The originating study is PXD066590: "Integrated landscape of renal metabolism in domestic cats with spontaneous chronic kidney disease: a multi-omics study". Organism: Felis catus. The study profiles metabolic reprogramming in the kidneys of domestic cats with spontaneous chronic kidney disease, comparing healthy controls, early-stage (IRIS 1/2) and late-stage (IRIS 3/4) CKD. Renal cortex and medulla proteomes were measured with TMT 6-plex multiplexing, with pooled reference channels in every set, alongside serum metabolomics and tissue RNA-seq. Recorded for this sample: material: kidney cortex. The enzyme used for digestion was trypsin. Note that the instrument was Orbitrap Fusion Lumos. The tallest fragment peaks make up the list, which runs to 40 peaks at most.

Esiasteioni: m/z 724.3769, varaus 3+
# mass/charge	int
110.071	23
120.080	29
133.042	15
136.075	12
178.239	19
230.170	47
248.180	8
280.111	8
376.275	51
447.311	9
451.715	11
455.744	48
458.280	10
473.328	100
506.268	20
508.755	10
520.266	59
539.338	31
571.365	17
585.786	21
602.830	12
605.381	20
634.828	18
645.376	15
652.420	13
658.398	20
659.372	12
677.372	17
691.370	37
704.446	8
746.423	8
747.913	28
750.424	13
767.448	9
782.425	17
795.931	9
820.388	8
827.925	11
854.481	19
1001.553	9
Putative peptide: (tmt)-DLISHDEMFSDIYK(tmt) (confidence 0.99)
Formula: C92[13C]8H153N19[15N]2O30S | Calculated monoisotopic mass: 2170.1022 Da | Cleavages seen: 11 of 13 | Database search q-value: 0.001 | Protein: Translationally-controlled tumor protein (TPT1, A0ABI7ZQR2) | Species: Felis catus
Matched peaks:
m/z 520.27: b7^2
m/z 376.28: y1
m/z 455.74: b6^2
m/z 230.17: intact tag
m/z 539.34: y2
m/z 120.08: immonium F
m/z 110.07: immonium H
m/z 585.79: b8^2
m/z 658.40: b4
m/z 854.48: y5
m/z 571.37: b3
m/z 750.42: y4-NH3
m/z 652.42: y3
m/z 136.08: immonium Y
m/z 458.28: b2
m/z 767.45: y4
m/z 1001.55: y6